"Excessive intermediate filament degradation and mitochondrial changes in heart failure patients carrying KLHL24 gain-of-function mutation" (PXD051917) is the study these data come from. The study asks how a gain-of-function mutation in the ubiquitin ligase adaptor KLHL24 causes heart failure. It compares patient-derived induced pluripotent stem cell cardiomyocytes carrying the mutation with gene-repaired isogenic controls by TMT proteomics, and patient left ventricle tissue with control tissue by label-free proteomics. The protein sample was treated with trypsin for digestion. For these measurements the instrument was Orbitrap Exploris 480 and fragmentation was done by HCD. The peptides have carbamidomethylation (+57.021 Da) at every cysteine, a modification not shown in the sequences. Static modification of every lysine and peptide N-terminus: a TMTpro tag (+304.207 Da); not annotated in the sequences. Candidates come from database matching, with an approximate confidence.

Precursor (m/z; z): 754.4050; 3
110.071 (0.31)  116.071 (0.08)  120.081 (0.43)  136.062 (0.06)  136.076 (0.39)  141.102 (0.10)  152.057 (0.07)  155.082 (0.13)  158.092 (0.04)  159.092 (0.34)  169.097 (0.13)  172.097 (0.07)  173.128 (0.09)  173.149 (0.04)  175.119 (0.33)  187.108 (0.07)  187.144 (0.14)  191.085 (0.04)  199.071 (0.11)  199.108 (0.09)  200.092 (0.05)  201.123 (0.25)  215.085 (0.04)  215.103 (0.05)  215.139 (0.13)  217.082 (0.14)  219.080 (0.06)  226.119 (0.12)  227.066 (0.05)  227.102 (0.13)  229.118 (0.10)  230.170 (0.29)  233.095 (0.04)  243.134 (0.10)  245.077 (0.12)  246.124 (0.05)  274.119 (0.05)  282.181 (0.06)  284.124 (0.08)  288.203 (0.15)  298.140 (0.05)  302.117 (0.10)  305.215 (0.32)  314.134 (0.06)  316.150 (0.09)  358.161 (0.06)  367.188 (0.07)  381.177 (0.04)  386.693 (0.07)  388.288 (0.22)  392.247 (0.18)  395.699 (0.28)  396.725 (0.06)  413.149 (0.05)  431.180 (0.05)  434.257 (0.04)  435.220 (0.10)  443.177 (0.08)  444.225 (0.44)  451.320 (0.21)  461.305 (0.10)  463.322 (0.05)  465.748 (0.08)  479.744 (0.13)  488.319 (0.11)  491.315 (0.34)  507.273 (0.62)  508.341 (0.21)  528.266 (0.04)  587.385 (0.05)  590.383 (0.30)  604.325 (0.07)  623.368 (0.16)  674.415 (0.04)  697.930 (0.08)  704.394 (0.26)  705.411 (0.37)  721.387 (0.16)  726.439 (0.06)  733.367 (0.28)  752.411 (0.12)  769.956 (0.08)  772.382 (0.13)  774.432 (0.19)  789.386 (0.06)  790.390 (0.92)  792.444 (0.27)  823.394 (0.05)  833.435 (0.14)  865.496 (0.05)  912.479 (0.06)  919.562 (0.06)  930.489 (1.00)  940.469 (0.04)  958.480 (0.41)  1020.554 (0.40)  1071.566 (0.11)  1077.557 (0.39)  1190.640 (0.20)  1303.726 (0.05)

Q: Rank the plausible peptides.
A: SDPEGPALLFPESELSIR
Chance of being right: 0.99

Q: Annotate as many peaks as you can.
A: {"120.081": "imm F", "158.092": "y1-NH3", "175.119": "y1", "226.119": "GPA internal", "282.181": "PAL internal", "284.124": "PEG internal", "288.203": "y2", "305.215": "intact tag", "314.134": "PES internal", "381.177": "PEGP internal", "392.247": "b1", "443.177": "PESE internal", "465.748": "y8^2+", "488.319": "y4", "507.273": "b2", "604.325": "b3", "704.394": "y6", "733.367": "b4", "772.382": "b5-H2O", "790.390": "b5", "833.435": "y7", "912.479": "y8-H2O", "930.489": "y8", "940.469": "b7-H2O", "958.480": "b7", "1071.566": "b8", "1077.557": "y9", "1190.640": "y10", "1303.726": "y11"}

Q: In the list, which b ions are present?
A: b1, b2, b3, b4, b5, b7 and b8.

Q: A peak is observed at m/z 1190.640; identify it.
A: The peak at m/z 1190.640 comes from y10, that is, the last 10 residues (LFPESELSIR), charge 1+.